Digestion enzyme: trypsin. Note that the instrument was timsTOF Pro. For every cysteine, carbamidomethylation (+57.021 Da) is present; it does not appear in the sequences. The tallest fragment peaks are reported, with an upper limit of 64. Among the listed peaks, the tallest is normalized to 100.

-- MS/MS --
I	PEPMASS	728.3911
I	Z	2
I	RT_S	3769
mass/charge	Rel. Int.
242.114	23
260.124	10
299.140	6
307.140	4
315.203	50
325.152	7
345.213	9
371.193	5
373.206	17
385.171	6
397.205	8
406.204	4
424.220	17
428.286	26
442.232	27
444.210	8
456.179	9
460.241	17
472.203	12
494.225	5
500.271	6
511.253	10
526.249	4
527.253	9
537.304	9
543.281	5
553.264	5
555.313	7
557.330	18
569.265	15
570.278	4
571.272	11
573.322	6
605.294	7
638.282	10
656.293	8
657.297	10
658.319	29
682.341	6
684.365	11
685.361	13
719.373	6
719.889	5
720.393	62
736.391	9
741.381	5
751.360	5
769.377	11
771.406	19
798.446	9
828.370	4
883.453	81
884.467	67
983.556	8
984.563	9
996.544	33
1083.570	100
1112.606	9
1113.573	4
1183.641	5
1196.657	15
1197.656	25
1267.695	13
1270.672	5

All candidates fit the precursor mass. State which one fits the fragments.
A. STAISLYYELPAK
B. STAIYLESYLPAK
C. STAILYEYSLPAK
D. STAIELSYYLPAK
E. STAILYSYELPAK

Option A. The b and y ions that match come to 15 for A, 7 for B, 7 for C, 7 for D and 10 for E.

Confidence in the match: very high, 99%
Interpreted peaks:
242.114	b3-H2O
260.124	b3
315.203	y3
345.213	a4
373.206	b4
428.286	y4
442.232	y7++
456.179	int. YYE
460.241	b5
527.253	int. SLYY
555.313	b6-H2O
557.330	y5
569.265	int. LYYE
573.322	b6
720.393	y6
736.391	b7
883.453	y7
996.544	y8
1083.570	y9
1196.657	y10
1267.695	y11